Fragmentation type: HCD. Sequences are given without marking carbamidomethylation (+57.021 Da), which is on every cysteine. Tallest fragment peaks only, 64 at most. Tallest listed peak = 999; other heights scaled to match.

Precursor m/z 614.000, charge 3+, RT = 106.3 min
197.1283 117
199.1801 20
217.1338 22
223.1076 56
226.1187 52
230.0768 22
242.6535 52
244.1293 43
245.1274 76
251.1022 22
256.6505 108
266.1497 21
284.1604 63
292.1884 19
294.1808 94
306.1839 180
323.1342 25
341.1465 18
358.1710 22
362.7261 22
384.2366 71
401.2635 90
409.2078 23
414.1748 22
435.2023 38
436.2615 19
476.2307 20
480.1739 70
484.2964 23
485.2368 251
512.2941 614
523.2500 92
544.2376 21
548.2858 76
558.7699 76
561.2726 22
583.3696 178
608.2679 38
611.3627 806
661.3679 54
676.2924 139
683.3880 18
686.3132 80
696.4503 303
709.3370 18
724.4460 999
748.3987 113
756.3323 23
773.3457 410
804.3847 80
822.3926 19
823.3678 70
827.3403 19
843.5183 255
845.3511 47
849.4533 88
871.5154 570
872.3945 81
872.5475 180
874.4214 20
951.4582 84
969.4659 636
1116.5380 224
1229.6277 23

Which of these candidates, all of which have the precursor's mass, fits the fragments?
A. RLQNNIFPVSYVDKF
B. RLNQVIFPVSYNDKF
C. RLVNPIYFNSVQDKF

B

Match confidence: 99%
Annotation: 294.1808 -> y2; 409.2078 -> y3; 523.2500 -> y4; 686.3132 -> y5; 773.3457 -> y6; 969.4659 -> y8; 485.2368 -> y8++; 1116.5380 -> y9; 558.7699 -> y9++; 1229.6277 -> y10; 384.2366 -> b3; 512.2941 -> b4; 256.6505 -> b4++; 611.3627 -> b5; 306.1839 -> b5++; 724.4460 -> b6; 362.7261 -> b6++; 871.5154 -> b7; 436.2615 -> b7++; 951.4582 -> y8-H2O; 476.2307 -> y8-H2O++; 484.2964 -> a4; 583.3696 -> a5; 696.4503 -> a6; 843.5183 -> a7; 197.1283 -> int(PV); 217.1338 -> int(FP-CO); 223.1076 -> int(SY-CO); 230.0768 -> int(ND); 244.1293 -> int(DK); 245.1274 -> int(FP); 251.1022 -> int(SY); 266.1497 -> int(PVS-H2O); 284.1604 -> int(PVS); 358.1710 -> int(NDK); 480.1739 -> int(SYND); 676.2924 -> int(PVSYND)